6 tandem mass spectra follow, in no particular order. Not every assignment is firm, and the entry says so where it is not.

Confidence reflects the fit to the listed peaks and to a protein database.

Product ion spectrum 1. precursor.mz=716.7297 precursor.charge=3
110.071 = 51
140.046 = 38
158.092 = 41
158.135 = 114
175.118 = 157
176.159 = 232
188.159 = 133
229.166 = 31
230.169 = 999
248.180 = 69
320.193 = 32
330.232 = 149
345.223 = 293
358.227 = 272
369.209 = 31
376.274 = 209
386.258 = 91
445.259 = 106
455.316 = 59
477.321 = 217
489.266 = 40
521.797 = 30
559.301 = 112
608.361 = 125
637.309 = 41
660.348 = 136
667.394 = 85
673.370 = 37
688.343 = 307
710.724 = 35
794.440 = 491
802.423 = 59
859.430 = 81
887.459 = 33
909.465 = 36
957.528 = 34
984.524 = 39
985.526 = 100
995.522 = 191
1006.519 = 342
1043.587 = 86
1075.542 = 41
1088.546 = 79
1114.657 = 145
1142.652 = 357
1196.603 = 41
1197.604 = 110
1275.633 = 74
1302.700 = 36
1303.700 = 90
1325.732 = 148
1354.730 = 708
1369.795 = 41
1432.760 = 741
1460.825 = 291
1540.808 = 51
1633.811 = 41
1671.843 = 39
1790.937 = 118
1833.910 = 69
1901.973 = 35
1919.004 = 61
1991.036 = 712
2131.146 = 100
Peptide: [TMT6plex]-QSNEPK[TMT6plex]PDWMTK[TMT6plex]
Chance of being right: 99%
PTMs: a TMT 6/10/11-plex tag on the N-terminus, a TMT 6/10/11-plex tag on K6 and a TMT 6/10/11-plex tag on K12 | Molecular formula: C87[13C]12H157N20[15N]3O27S | Mass error: +0.9 ppm | Observed mass: 2147.167 Da | Stretches of unproven order: P5-K6
Peak assignments: {"intact tag": 230.17, "a1": 330.23, "b1": 358.23, "y1": 376.27, "b2": 445.26, "internal PK[TMT6plex]": 455.32, "y2": 477.32, "b3": 559.30, "y3": 608.36, "a4": 660.35, "internal PK[TMT6plex]PD": 667.39, "b4": 688.34, "p-H2O³⁺": 710.72, "y4": 794.44, "y11-NH3²⁺": 887.46, "y5": 909.47, "y6": 1006.52, "a6": 1114.66, "b6": 1142.65, "b8": 1354.73, "y8": 1460.83, "b9": 1540.81, "b10": 1671.84, "y11": 1790.94}

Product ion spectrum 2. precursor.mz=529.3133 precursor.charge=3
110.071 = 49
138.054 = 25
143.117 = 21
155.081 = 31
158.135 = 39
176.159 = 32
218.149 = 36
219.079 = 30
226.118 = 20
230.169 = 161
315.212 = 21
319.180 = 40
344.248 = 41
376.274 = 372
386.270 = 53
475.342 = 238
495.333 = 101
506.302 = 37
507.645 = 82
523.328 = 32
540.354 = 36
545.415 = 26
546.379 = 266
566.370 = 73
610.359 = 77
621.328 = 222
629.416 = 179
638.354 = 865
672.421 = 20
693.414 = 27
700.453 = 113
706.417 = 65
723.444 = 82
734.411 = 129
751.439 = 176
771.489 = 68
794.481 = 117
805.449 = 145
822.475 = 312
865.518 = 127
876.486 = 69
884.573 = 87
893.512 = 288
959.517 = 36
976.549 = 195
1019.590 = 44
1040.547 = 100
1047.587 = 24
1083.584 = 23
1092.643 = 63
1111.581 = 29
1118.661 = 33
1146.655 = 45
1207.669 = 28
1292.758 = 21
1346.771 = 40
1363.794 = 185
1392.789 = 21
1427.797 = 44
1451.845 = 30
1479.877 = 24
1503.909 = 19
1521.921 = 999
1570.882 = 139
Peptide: [TMT6plex]-RHDLAAM[Oxidation]AVK[TMT6plex]
Chance of being right: 99%
PTMs: a TMT 6/10/11-plex tag on the N-terminus, oxidation on M7 and a TMT 6/10/11-plex tag on K10 | Molecular formula: C63[13C]8H122N18[15N]2O18S | Mass error: +0.3 ppm | Observed mass: 1584.918 Da | Stretches of unproven order: none
Peak assignments: {"H immonium": 110.07, "internal AM[Oxidation]": 219.08, "intact tag": 230.17, "y1": 376.27, "b1": 386.27, "y2": 475.34, "a2": 495.33, "b2-NH3": 506.30, "b2": 523.33, "y3": 546.38, "a3": 610.36, "b3-NH3": 621.33, "y4-CH4SO": 629.42, "b3": 638.35, "y4": 693.41, "y5-CH4SO": 700.45, "a4": 723.44, "b4-NH3": 734.41, "b4": 751.44, "y6-CH4SO": 771.49, "a5": 794.48, "b5-NH3": 805.45, "b5": 822.48, "a6": 865.52, "b6-NH3": 876.49, "y7-CH4SO": 884.57, "b6": 893.51, "b7-CH4SO": 976.55, "b7": 1040.55, "b8-CH4SO": 1047.59, "a8": 1083.58, "b8": 1111.58, "b9-CH4SO": 1146.66}

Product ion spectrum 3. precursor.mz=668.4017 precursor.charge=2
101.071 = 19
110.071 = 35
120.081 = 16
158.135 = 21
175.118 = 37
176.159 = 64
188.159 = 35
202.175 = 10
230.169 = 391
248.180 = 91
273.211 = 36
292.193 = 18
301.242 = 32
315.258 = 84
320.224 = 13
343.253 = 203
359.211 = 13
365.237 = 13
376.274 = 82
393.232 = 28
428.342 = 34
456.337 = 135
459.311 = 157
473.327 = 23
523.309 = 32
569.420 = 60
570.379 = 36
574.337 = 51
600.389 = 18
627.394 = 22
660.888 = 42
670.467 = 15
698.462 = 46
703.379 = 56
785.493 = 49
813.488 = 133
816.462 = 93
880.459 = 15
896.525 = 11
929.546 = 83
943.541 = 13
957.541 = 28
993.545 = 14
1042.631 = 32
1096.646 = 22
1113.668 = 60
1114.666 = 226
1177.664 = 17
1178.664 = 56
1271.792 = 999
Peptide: [TMT6plex]-LILEDM[Oxidation]K[TMT6plex]
Chance of being right: 99%
PTMs: a TMT 6/10/11-plex tag on the N-terminus, oxidation on M6 and a TMT 6/10/11-plex tag on K7 | Molecular formula: C54[13C]8H108N10[15N]2O17S | Mass error: +0.2 ppm | Observed mass: 1334.789 Da | Stretches of unproven order: none
Peak assignments: {"intact tag": 230.17, "a1": 315.26, "b1": 343.25, "y1": 376.27, "a2": 428.34, "b2": 456.34, "y2-CH4SO": 459.31, "y2": 523.31, "b3": 569.42, "y3-CH4SO": 574.34, "a4": 670.47, "b4": 698.46, "y4-CH4SO": 703.38, "a5": 785.49, "b5": 813.49, "y5-CH4SO": 816.46, "y5": 880.46, "b6-CH4SO": 896.53, "y6-CH4SO": 929.55, "y6": 993.55}

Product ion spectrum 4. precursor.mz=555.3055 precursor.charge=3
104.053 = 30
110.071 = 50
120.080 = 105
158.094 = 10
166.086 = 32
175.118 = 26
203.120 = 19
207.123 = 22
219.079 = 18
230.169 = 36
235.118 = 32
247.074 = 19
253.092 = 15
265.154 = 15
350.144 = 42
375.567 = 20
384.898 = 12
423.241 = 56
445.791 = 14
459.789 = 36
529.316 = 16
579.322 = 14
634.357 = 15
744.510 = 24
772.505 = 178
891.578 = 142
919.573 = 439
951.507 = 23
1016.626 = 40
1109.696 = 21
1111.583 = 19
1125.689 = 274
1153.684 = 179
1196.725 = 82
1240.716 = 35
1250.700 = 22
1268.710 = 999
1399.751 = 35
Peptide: [TMT6plex]-K[TMT6plex]GQFPHDMVF
Chance of being right: 99%
PTMs: a TMT 6/10/11-plex tag on the N-terminus and a TMT 6/10/11-plex tag on K1 | Molecular formula: C72[13C]8H120N16[15N]2O18S | Mass error: -0.7 ppm | Observed mass: 1662.895 Da | Stretches of unproven order: K1-Q3
Peak assignments: {"M immonium": 104.05, "H immonium": 110.07, "F immonium": 120.08, "y1": 166.09, "internal PH-CO": 207.12, "internal DM-CO": 219.08, "intact tag": 230.17, "internal PH": 235.12, "internal DM": 247.07, "internal HD": 253.09, "y2": 265.15, "internal PHD": 350.14, "a3": 744.51, "b3": 772.51, "a4": 891.58, "b4": 919.57, "b5": 1016.63, "a6": 1125.69, "b6": 1153.68, "a7": 1240.72, "b7-H2O": 1250.70, "b7": 1268.71, "b8": 1399.75}

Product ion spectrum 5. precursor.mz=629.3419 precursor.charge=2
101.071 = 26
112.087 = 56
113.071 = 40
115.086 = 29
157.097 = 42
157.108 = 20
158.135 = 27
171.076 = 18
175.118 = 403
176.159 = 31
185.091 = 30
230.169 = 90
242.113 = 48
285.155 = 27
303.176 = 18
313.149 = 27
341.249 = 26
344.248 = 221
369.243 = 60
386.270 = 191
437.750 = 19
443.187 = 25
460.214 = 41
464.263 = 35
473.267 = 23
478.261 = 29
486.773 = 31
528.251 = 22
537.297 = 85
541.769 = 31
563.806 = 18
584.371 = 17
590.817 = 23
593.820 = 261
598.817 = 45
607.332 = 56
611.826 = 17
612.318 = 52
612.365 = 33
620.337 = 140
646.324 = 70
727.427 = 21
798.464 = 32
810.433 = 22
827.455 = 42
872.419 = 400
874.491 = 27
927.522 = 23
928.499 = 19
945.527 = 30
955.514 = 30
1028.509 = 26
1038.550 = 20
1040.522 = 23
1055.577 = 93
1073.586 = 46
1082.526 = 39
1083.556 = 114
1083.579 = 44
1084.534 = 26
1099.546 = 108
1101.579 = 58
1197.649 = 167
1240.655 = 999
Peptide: [TMT6plex]-RPETNQQR
Chance of being right: 90%
PTMs: a TMT 6/10/11-plex tag on the N-terminus | Molecular formula: C48[13C]4H89N18[15N]O17 | Mass error: -7.6 ppm | Observed mass: 1256.669 Da | Stretches of unproven order: P2-E3, T4-N5
Peak assignments: {"Q immonium": 101.07, "R-NH3 immonium": 112.09, "y1-H2O": 157.11, "y1": 175.12, "intact tag": 230.17, "y2": 303.18, "b1": 386.27, "b6²⁺": 478.26, "y4-NH3": 528.25, "a3": 584.37, "b3": 612.37, "p-H2O²⁺": 620.34, "y5": 646.32, "b5-NH3": 810.43, "b5": 827.46, "y7": 872.42, "a6": 927.52, "b6": 955.51, "a7": 1055.58, "b7": 1083.58}

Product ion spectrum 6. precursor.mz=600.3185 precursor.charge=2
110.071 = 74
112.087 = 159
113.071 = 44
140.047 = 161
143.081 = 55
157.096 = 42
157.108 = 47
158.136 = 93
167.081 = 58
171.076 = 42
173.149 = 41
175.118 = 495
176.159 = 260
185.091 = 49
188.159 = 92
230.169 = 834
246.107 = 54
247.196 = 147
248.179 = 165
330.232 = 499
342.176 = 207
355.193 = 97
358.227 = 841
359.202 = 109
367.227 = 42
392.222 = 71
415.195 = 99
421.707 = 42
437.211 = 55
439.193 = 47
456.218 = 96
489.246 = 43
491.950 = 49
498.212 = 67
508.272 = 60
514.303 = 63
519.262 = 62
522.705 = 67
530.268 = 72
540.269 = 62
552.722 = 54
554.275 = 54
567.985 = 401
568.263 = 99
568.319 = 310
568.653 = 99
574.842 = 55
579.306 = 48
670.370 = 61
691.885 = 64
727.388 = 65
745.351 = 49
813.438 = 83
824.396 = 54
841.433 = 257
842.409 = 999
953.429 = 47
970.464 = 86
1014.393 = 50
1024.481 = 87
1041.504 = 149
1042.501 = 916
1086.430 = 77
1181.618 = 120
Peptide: [TMT6plex]-QPSQGNPSR
Chance of being right: 80%
Next best: something unlisted (20%)
Observed mass: 1198.622 Da
Peak assignments: {"R-NH3 immonium": 112.09, "y1-H2O": 157.11, "y1": 175.12, "intact tag": 230.17, "a1": 330.23, "y3-NH3": 342.18, "b1": 358.23, "y3": 359.20, "y8²⁺": 421.71, "y4-NH3": 456.22, "y5": 530.27, "b4": 670.37, "b5": 727.39, "y7": 745.35, "a6": 813.44, "b6": 841.43, "y8": 842.41}

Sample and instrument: Source organism: Nematostella vectensis. Proteolysis: trypsin. The spectra were recorded on Q Exactive.